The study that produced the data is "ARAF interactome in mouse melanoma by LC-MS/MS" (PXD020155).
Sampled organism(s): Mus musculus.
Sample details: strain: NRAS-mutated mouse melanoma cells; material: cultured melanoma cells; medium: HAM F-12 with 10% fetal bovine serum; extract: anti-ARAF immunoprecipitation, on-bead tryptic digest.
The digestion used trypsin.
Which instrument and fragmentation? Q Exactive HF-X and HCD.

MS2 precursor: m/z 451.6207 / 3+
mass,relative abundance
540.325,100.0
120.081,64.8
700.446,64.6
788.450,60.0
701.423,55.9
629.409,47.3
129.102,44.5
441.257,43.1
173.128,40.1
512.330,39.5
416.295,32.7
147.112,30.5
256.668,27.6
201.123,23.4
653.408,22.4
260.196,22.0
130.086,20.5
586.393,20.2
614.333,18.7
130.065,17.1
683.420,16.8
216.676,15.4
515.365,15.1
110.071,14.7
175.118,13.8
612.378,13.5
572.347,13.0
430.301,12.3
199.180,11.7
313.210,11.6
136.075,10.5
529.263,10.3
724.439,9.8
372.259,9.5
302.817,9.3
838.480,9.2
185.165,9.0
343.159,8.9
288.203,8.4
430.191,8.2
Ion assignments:
  147.112 y1
  416.295 y3
  515.365 y4
  629.409 y5
  700.446 y6
  441.257 b4
  540.325 b5
  653.408 b6
  724.439 b7
  838.480 b8
  129.102 y1-18
  130.086 y1-17
  612.378 y5-17
  683.420 y6-17
  512.330 a5
Putative peptide: GRLNVLANVIRK
Confidence in the match: 99%
Modifications: none; Calculated monoisotopic mass: 1351.8412 Da; Precursor mass error: -0.7 ppm; Explained intensity: 50%; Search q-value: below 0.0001; Stretches of unproven order: G1-N4, I10-R11